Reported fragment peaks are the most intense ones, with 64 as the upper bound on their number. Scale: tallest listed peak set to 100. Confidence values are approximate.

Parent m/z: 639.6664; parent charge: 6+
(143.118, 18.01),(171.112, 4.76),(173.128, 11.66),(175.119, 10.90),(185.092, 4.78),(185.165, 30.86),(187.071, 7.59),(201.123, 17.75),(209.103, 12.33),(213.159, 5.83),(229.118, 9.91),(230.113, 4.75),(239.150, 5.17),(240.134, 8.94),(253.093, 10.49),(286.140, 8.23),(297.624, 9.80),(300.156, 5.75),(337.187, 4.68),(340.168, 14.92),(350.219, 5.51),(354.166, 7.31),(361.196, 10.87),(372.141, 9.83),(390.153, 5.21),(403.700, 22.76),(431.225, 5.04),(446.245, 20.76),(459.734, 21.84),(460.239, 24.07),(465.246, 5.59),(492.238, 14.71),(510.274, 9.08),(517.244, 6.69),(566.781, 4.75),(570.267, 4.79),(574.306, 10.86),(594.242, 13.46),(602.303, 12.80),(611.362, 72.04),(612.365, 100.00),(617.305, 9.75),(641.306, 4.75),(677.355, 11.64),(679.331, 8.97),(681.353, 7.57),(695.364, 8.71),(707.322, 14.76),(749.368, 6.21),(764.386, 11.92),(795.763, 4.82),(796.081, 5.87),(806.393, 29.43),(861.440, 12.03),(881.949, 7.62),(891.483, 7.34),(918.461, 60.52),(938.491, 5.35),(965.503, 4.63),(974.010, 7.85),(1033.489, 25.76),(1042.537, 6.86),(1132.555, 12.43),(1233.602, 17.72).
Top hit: VIHDHFGIVEGLMTTVHAITATQKTVDGPSGKMWR
Chance of being right: 0.99
PTMs: none | Intensity explained: 63% | Backbone bonds with an ion: 22 of 34 | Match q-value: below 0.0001 | Precursor neutral mass: 3831.955 Da | Residues whose order the peaks leave open: V1-I2, V9-V16, T20-Q23, G31-K32
Labelled peaks: 143.118 int GI-CO | 171.112 int GI | 173.128 int TV-CO | 175.119 y1 | 185.092 int PS | 185.165 a2 | 187.071 int EG | 201.123 int TV | 209.103 int HA | 213.159 b2 | 229.118 int VE | 230.113 int TQ | 253.093 int HD | 286.140 int VEG | 300.156 int EGL | 350.219 b3 | 361.196 y2 | 390.153 int HDH | 403.700 b7^2+ | 431.225 y7^2+ | 459.734 y8^2+ | 460.239 b8^2+ | 465.246 b4 | 492.238 y3 | 517.244 y9^2+ | 566.781 y10^2+ | 574.306 a5 | 602.303 b5 | 617.305 y11^2+ | 677.355 y5 | 681.353 y12^2+ | 695.364 y19^3+ | 749.368 b6 | 764.386 y6 | 806.393 b7 | 861.440 y7 | 881.949 y16^2+ | 918.461 y8 | 938.491 y17^2+ | 965.503 y18-NH3^2+ | 974.010 y18^2+ | 1033.489 y9 | 1042.537 y19^2+ | 1132.555 y10 | 1233.602 y11

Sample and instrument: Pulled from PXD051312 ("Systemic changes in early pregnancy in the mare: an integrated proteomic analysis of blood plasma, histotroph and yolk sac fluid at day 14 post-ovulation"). This sample is of Equus caballus origin. The digest was prepared with trypsin. The data were collected using HCD fragmentation.